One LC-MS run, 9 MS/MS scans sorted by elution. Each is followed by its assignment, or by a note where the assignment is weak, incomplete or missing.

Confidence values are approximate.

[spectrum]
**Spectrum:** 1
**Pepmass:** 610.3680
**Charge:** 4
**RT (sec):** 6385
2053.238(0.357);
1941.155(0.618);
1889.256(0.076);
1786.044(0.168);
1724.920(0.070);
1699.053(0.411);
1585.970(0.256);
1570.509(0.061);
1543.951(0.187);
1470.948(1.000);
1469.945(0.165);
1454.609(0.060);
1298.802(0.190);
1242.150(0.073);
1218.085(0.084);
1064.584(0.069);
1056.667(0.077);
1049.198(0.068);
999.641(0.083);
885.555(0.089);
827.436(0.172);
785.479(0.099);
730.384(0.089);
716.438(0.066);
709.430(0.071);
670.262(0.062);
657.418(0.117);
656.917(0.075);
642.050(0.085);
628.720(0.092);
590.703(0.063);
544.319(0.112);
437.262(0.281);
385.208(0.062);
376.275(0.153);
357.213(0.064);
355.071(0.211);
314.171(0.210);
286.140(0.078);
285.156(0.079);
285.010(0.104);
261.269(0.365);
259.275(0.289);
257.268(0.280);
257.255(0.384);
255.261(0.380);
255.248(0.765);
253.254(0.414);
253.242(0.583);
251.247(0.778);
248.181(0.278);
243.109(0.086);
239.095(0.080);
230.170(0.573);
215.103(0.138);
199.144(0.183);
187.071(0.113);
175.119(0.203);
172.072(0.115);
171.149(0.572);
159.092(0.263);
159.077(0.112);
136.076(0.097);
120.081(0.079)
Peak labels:
171.149  a2+
175.119  y1+
199.144  b2+
230.170  cleaved tag
243.109  int(GNA)
285.156  int(LGN)
286.140  int(VDA)
314.171  b3+
357.213  a4+
385.208  b4+
590.703  y13+++
628.720  y14+++
885.555  y13++
999.641  y7+
1056.667  y8+
1470.948  y10+
1585.970  y11+
1699.053  y12+
1941.155  y15+
Interpretation: VVDALGNAIDGK(tmt)GPLGSK(tmt)IR
Est. probability: 0.99

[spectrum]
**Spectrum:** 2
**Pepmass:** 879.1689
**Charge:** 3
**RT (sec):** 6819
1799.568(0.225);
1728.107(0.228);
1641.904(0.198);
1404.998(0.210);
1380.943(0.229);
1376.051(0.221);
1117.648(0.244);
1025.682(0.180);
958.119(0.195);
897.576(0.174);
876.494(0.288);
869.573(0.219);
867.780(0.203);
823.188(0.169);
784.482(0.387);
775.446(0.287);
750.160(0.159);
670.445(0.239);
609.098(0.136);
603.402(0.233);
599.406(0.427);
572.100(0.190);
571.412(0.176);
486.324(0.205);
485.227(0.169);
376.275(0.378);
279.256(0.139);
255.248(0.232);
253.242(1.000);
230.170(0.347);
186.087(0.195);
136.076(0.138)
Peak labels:
136.076  immonium Y
230.170  cleaved tag
376.275  y1+
486.324  b3+
571.412  a4+
599.406  b4+
603.402  y3+
670.445  b5+
775.446  y5+
784.482  b6+
869.573  a7+
876.494  y6+
897.576  b7+
1117.648  b9+
Interpretation: K(tmt)AGIANLYGIAGSTNVTGDQVK(tmt)
Est. probability: 0.90

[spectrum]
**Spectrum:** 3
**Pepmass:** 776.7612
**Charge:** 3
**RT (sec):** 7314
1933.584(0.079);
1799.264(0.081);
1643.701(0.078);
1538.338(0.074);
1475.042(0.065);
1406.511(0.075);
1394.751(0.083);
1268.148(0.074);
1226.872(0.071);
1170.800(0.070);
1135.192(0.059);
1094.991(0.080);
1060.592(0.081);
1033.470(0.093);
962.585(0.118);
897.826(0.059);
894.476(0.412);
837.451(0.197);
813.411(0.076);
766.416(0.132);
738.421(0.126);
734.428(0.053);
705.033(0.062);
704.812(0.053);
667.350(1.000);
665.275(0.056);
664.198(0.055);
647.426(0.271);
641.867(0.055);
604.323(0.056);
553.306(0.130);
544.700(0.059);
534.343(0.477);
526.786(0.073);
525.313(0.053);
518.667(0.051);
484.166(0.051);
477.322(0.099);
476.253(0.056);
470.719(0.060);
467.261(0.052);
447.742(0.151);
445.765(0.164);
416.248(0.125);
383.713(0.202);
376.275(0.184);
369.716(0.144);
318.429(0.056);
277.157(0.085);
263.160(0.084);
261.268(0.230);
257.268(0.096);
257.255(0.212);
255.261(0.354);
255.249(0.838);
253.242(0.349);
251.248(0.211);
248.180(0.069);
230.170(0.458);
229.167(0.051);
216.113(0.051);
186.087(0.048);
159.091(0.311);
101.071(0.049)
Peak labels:
101.071  immonium Q
159.091  immonium W
186.087  int(GQ)
230.170  cleaved tag
277.157  b2++
376.275  y1+
383.713  b4++
416.248  b1+
447.742  b6++
477.322  y2+
525.313  a2+
534.343  y3+
553.306  b2+
647.426  y4+
667.350  b3+
738.421  a4+
766.416  b4+
837.451  b5+
894.476  b6+
Interpretation: (tmt)-WHNVAGWTGQGGSLLGTK(tmt) isolated at M+1
Est. probability: 0.99

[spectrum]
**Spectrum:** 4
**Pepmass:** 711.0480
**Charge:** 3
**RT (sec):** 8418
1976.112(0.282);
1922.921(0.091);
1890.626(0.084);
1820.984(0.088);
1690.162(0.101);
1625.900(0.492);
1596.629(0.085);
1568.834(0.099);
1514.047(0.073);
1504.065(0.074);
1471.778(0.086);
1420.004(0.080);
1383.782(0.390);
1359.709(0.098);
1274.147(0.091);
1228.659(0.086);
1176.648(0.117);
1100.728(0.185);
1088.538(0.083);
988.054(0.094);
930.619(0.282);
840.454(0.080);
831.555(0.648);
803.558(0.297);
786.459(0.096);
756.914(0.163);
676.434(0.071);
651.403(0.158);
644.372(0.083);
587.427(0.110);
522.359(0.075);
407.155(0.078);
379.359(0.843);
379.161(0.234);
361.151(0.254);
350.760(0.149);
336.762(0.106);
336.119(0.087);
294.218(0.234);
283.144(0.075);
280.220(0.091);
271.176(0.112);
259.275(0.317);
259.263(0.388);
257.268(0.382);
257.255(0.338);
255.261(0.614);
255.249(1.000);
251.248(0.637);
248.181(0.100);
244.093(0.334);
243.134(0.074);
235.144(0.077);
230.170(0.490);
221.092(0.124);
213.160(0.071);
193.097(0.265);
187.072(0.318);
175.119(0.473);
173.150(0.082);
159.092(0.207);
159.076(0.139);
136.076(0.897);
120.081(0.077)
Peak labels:
120.081  immonium F
136.076  immonium Y
159.076  a2+
175.119  y1+
187.072  b2+
230.170  cleaved tag
244.093  b3+
271.176  y2-NH3+
336.119  int(DGY)
379.161  a4+
407.155  b4+
756.914  y10++
840.454  y6+
1383.782  y9+
1625.900  y11+
Interpretation: ADGYVLEGK(tmt)ELEFYLR
Est. probability: 0.99

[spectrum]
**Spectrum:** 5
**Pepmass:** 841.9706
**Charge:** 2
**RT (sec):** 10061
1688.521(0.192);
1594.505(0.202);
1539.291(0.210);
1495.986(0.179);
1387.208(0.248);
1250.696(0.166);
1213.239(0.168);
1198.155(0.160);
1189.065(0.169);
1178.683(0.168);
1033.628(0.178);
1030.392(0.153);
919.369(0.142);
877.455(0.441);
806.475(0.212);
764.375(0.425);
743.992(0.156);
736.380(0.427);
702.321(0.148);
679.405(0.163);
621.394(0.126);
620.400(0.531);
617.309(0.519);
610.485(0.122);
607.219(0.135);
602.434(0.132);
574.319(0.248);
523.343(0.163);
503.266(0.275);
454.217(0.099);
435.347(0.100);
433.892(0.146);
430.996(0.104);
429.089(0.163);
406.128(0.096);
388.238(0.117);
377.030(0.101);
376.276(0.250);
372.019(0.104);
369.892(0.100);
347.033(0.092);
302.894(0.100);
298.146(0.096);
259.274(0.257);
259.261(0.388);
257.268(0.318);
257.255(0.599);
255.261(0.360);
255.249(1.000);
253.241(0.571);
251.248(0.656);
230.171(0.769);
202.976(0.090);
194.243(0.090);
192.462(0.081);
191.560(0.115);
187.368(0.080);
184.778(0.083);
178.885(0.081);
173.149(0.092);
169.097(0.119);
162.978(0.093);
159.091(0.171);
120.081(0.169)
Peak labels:
120.081  immonium F
159.091  immonium W
230.171  cleaved tag
376.276  y1+
388.238  b2+
503.266  b3+
523.343  y2+
617.309  b4+
620.400  y3+
736.380  a5+
764.375  b5+
806.475  y4+
877.455  b6+
Interpretation: (tmt)-SAN(deam)NFLWPFK(tmt)
Est. probability: 0.98

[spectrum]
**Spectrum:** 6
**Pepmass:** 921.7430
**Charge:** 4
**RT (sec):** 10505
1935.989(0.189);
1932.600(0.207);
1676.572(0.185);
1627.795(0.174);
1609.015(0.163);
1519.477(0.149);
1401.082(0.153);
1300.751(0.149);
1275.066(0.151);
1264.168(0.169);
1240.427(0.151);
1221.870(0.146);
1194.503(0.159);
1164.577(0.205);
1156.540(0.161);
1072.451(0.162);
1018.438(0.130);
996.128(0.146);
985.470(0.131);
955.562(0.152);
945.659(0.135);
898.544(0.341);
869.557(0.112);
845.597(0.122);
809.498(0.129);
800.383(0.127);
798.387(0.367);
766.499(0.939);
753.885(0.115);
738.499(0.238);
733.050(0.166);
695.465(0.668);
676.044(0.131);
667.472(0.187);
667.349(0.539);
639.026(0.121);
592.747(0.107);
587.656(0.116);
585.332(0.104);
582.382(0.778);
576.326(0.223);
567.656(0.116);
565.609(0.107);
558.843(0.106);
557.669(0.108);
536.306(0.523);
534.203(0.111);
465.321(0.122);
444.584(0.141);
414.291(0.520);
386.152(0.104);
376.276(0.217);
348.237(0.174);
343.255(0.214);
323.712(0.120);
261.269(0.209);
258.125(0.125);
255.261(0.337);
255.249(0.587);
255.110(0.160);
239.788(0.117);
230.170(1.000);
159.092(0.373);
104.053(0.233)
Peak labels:
104.053  immonium M
159.092  immonium W
230.170  cleaved tag
343.255  b1+
376.276  y1+
414.291  b2+
536.306  y2+
582.382  b4+
667.349  y3+
667.472  a5+
695.465  b5+
766.499  b6+
798.387  y4+
898.544  b14++
1156.540  y7+
Interpretation: (tmt)-IAPAIAMGNTVVAK(tmt)PSEMTSVTAWMMC(cam)K(tmt) isolated at M+1
Est. probability: 0.90

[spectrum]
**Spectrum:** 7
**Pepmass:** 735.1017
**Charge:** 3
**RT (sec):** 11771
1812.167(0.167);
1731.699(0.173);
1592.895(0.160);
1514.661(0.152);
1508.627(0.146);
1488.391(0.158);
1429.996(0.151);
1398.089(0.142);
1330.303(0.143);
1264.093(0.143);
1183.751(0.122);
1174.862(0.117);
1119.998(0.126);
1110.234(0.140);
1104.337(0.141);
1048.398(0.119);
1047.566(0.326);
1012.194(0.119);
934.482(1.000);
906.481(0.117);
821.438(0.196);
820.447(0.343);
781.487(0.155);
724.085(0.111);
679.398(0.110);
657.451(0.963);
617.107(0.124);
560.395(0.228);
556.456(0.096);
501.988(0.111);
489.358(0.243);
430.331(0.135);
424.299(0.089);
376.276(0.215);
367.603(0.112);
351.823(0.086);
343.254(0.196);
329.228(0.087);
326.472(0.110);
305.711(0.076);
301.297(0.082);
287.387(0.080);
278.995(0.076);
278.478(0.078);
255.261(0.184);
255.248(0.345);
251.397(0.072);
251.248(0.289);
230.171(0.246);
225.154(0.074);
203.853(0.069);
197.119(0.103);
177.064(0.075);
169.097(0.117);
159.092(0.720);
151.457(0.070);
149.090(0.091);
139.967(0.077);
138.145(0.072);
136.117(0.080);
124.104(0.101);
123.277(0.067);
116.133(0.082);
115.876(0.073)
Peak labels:
159.092  immonium W
230.171  cleaved tag
329.228  y4++
343.254  b1+
376.276  y1+
489.358  y2+
560.395  y3+
657.451  y4+
906.481  a6+
934.482  b6+
1047.566  b7+
Interpretation: (tmt)-IFNTN(deam)NLWISLPAIK(tmt)
Est. probability: 0.55
Not ruled out: (tmt)-IFN(deam)TNNLWISLPAIK(tmt), 0.35; (tmt)-IFNTNN(deam)LWISLPAIK(tmt), 0.05
These differ only in where the modification sits.

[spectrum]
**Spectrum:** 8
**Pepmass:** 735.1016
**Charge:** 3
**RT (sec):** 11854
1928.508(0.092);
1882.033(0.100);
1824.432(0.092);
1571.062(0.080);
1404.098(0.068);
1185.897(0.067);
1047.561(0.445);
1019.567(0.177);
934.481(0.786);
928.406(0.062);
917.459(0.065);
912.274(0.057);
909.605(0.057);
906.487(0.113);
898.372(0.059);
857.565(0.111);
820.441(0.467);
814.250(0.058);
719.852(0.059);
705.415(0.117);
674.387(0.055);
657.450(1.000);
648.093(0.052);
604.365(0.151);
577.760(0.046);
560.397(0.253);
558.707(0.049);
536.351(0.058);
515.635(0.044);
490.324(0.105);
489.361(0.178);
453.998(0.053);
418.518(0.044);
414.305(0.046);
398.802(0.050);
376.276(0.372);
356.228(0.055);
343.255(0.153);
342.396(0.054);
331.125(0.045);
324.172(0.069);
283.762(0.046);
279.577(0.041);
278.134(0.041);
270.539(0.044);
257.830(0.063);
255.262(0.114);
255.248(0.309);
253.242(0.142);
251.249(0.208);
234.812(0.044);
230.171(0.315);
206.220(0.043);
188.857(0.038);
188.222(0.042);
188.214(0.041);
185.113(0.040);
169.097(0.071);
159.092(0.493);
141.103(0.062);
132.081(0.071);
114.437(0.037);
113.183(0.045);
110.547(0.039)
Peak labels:
141.103  int(PA-CO)
159.092  immonium W
169.097  int(PA)
230.171  cleaved tag
331.125  int(NTN(deam))
343.255  b1+
376.276  y1+
489.361  y2+
490.324  b2+
560.397  y3+
604.365  b3+
657.450  y4+
705.415  b4+
820.441  b5+
857.565  y6+
906.487  a6+
917.459  b6-NH3+
934.481  b6+
1019.567  a7+
1047.561  b7+
Interpretation: (tmt)-IFNTN(deam)NLWISLPAIK(tmt)
Est. probability: 0.98

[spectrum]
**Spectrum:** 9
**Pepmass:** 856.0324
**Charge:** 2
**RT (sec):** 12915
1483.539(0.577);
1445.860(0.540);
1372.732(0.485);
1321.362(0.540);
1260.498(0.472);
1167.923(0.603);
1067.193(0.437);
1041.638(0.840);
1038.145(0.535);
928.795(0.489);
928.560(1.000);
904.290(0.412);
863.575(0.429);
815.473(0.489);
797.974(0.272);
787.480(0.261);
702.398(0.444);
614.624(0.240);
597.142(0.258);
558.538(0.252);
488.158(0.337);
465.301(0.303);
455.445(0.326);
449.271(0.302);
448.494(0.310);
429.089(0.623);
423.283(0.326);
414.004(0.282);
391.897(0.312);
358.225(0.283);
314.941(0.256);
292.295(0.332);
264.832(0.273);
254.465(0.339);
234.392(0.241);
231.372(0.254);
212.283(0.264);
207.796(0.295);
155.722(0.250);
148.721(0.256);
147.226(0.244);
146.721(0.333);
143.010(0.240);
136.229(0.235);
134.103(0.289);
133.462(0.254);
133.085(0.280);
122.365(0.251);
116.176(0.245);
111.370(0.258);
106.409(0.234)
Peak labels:
358.225  b1+
702.398  b5+
787.480  a6+
815.473  b6+
928.560  b7+
1041.638  b8+
Interpretation: (tmt)-QLSSGLLLVTGPLAL
Est. probability: 0.40

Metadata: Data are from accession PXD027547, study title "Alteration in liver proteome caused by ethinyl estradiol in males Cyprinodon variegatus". This sample is of Cyprinodon variegatus origin. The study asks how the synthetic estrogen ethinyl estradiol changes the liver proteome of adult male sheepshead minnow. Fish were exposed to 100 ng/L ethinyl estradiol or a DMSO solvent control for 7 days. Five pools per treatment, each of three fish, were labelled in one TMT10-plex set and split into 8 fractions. Recorded for this sample: run type: fraction series; material: liver; sex: male; TMT mix: 5 ethinyl estradiol 100 ng/L pools and 5 solvent control (DMSO) pools; time: 7 days exposure. The proteins underwent trypsin digestion. Note that the instrument was LTQ Orbitrap Elite.